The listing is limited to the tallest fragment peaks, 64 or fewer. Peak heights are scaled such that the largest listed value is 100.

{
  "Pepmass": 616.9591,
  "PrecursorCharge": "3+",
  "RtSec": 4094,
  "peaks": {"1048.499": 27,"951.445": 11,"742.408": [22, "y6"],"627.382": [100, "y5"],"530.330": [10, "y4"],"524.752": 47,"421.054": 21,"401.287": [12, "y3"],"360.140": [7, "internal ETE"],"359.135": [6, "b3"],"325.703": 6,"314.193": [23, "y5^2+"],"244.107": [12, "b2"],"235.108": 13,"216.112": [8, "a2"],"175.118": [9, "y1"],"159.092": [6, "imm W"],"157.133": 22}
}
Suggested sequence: GWDFETEEIDPELLR 99%
Modifications: none; Molecular formula: C83H121N19O29; Precursor mass error: -1.2 ppm; Bonds covered: 7 of 14; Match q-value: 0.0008; From protein: Large ribosomal subunit protein uL18 (RPL5, P26321); Location: 182-196; Precursor neutral mass: 1847.855 Da; Specificity: one end was not made by the enzyme

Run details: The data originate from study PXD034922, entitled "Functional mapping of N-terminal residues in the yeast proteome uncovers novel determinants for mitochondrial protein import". Species sampled: Saccharomyces cerevisiae. The sample: strain: BY4741; material: cells; genotype: ARD1-protein A tagged; treatment: bait Ard1p (NatA); extract: IgG affinity purification of translating ribosomes (sel-TRAP). The sample was digested using trypsin. Recorded with HCD fragmentation (instrument: Q Exactive).